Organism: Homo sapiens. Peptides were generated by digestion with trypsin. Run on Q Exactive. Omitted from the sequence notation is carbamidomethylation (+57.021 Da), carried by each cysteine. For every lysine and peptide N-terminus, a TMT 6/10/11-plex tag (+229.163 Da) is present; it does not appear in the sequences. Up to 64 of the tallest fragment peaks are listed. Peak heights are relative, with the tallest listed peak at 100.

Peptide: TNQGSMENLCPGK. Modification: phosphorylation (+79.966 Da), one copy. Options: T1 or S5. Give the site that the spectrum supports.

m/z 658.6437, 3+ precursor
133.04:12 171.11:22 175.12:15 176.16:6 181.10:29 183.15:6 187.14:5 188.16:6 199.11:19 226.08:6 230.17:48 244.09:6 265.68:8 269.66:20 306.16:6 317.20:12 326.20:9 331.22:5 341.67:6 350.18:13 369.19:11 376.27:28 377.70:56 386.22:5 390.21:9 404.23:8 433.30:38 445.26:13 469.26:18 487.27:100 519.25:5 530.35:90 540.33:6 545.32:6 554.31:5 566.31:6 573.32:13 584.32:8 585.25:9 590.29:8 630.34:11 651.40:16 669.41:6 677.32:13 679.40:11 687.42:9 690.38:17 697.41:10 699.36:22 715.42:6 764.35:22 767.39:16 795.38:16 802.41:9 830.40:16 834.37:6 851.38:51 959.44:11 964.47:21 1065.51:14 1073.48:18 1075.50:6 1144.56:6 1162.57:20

Checked against b(2) at 445.26, b(3) at 573.32 and b(4) at 630.34: S5 fits, no fit for T1. The modification is assigned to S5: TNQGS(ph)MENLCPGK.

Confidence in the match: firm, 99%
Annotated peaks: 133.04: imm(C(cam)) | 230.17: intact tag | 265.68: y(3)^2 | 331.22: b(1) | 376.27: y(1) | 433.30: y(2) | 445.26: b(2) | 530.35: y(3) | 545.32: a(3) | 573.32: b(3) | 630.34: b(4) | 690.38: y(4) | 699.36: b(5)-H3PO4 | 830.40: b(6)-H3PO4 | 959.44: b(7)-H3PO4 | 1073.48: b(8)-H3PO4